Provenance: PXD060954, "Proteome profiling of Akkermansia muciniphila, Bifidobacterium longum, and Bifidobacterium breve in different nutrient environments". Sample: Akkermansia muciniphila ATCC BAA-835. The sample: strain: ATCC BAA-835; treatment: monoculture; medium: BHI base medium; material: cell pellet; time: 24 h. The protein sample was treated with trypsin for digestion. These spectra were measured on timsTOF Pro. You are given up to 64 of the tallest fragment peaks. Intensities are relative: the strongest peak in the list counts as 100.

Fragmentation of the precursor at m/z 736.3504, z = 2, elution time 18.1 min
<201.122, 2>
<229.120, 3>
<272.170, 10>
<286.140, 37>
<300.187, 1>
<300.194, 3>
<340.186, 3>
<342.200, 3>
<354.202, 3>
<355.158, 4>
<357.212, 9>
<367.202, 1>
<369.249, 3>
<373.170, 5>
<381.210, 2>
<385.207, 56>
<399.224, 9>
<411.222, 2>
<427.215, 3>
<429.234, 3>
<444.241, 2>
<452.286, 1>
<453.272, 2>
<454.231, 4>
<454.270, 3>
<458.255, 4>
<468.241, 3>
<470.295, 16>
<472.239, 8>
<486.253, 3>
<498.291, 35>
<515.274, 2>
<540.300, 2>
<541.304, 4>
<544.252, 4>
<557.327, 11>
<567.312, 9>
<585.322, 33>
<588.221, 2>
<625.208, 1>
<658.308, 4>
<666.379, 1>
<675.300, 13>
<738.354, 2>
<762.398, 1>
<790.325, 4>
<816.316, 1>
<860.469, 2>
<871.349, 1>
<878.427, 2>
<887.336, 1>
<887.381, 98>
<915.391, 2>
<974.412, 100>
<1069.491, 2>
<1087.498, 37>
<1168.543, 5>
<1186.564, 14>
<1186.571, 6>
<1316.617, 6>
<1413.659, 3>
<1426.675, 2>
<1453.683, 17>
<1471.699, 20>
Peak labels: {"y2": 272.170, "y3": 458.255, "y4": 515.274, "y5": 675.300, "y6": 790.325, "y7": 887.381, "y8": 974.412, "y9": 1087.498, "y9^2": 544.252, "y10": 1186.571, "y11^2": 658.308, "b3": 286.140, "b4": 385.207, "b5": 498.291, "b6": 585.322, "y9-H2O": 1069.491, "y10-H2O": 1168.543, "b4-H2O": 367.202, "b6-H2O": 567.312, "a4": 357.212, "a5": 470.295, "a6": 557.327, "prec": 1471.699, "internal LS": 201.122, "internal VE": 229.120, "internal EVL": 342.200, "internal EVLS": 429.234}
Assignment: GVEVLSPDC(cam)GWPR, very high
Mods: carbamidomethylation on C9
Monoisotopic mass: 1470.6925 Da
Explained intensity: 80%
Protein: Thioesterase superfamily protein (Amuc_0310, B2UMU6)
Organism: Akkermansia muciniphila